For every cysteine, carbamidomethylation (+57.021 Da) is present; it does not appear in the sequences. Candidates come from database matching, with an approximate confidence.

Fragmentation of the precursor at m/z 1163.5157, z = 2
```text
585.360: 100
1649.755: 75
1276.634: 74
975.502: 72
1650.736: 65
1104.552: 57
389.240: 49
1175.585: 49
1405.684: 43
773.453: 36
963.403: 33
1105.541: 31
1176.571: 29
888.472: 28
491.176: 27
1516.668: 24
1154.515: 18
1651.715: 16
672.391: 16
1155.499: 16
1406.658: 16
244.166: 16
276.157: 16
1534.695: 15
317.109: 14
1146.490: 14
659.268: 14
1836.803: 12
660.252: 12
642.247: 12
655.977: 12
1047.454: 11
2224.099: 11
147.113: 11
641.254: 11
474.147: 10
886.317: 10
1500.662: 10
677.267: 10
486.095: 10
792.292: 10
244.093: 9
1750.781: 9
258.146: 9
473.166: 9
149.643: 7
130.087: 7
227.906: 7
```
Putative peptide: SSSNDSVDEETAESDTSPVLEK
Confidence: near certain
Also possible: none in contention
Mass error: +8.1 ppm
Share of listed intensity explained: 67%
Taxon: Homo sapiens
Precursor neutral mass: 2325.017 Da
Stretches of unproven order: S1-D5, S6-V7, P18-V19
Ions assigned:
- y1-NH3, 130.087
- y1, 147.113
- b3-H2O, 244.093
- y2-H2O, 258.146
- y2, 276.157
- internal-SND, 317.109
- y3, 389.240
- b5-H2O, 473.166
- b5-NH3, 474.147
- b5, 491.176
- y5, 585.360
- b7-H2O, 659.268
- b7-NH3, 660.252
- y6, 672.391
- b7, 677.267
- y7, 773.453
- b8, 792.292
- y8, 888.472
- y9, 975.502
- y10, 1104.552
- prec-H2O 2+, 1154.515
- y11, 1175.585
- y12, 1276.634
- y13, 1405.684
- y14, 1534.695
- y15, 1649.755

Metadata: Sample: Homo sapiens. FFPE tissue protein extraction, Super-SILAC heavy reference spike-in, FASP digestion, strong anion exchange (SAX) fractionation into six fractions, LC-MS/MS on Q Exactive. Experimental condition: material: prostate tissue (FFPE radical prostatectomy); extract: whole cell protein extract, SAX fractionated; method: Super-SILAC spike-in reference, Q Exactive. Digestion of the proteins employed trypsin. Fragmentation: HCD.